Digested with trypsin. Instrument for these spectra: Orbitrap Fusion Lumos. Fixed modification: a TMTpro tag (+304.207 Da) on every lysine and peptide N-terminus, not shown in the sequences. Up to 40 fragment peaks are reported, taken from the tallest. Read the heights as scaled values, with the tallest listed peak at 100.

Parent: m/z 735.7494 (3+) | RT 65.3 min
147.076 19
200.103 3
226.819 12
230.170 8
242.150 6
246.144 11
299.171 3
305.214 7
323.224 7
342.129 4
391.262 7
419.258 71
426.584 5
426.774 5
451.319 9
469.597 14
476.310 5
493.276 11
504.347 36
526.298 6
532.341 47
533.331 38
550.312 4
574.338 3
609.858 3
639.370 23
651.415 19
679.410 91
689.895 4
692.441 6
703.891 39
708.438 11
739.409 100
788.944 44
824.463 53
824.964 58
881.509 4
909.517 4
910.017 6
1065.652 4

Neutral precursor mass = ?
In daltons, 2204.226, from (m/z − 1.00728) × 3.

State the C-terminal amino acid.
Glutamine, symbol Q.

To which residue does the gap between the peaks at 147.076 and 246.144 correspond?
For a gap of 99.068, the match is valine (V), with residue mass 99.068.

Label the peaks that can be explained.
b8²⁺ = 739.409, b10²⁺ M+1 = 824.964, b10²⁺ = 824.463, b9²⁺ = 788.944, b7²⁺ = 703.891, b4²⁺ = 533.331, b6²⁺ = 639.370, y1 = 147.076, y2 = 246.144, intact tag = 305.214, b12²⁺ M+1 = 910.017, internal-AVA = 242.150, b3²⁺ = 476.310, b2²⁺ = 426.774, internal-PDE = 342.129, b4 = 1065.652, b12²⁺ = 909.517, internal-GAA = 200.103, y3-H2O = 299.171

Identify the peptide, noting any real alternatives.
KDVNPDEAVAIGAAVQ (confidence 0.99)

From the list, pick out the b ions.
b2, b3, b4, b6, b7, b8, b9, b10 and b12.

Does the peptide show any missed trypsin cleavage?
The enzyme failed to cut after K1, giving a count of 1.

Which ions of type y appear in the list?
y1 and y2.